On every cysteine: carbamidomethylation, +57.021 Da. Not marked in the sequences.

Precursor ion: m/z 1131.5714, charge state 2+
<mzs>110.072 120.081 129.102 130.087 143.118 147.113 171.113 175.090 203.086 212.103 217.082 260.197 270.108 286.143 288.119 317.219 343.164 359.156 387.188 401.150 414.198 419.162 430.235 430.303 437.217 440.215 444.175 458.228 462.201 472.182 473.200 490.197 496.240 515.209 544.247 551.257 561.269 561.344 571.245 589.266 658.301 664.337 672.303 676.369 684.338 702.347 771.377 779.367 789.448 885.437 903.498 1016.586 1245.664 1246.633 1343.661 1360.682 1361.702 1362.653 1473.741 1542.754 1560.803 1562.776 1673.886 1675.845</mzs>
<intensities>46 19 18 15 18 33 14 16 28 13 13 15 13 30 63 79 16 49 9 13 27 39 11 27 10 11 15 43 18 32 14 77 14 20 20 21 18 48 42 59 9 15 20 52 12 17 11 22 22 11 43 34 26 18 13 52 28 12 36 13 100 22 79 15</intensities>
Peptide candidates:
  MATDAVLSLDNDLNLDMIGIK [0.99]
Molecular formula: C96H164N24O34S2
Calculated monoisotopic mass: 2261.1283 Da
Mass error: -0.0 ppm
Explained intensity: 69%
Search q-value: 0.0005
Protein match: T-complex protein 1 subunit eta (Tb09.211.2570, Q38DP9)
Position in protein: 176-196
Observed mass: 2261.128 Da
Identified fragments:
ion	m/z
y1-H2O	129.102
y1-NH3	130.087
AV-CO internal	143.118
y1	147.113
AV internal	171.113
a2	175.090
b2	203.086
TD internal	217.082
y2	260.197
ATD-H2O internal	270.108
ATD internal	288.119
y3	317.219
LDN internal	343.164
ATDA internal	359.156
TDAV internal	387.188
b4-H2O	401.150
b4	419.162
y4	430.303
a5	462.201
b5-H2O	472.182
b5	490.197
a6	561.269
y5	561.344
b6	589.266
y6	676.369
b7-H2O	684.338
b7	702.347
b8-H2O	771.377
y7	789.448
y8	903.498
y9	1016.586
y11	1245.664
y12-NH3	1343.661
y12	1360.682
y13	1473.741
y14	1560.803
y15	1673.886

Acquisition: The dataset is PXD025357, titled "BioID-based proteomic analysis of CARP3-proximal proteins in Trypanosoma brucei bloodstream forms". The sample comes from Trypanosoma brucei. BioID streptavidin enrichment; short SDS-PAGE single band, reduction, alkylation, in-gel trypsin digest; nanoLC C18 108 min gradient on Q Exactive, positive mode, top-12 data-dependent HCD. Experimental condition: material: cells; time: bloodstream form. Protease for the digest: trypsin. Spectrometer: Q Exactive. Fragment m/z values are singly charged equivalents where a charge could be assigned, and as recorded otherwise.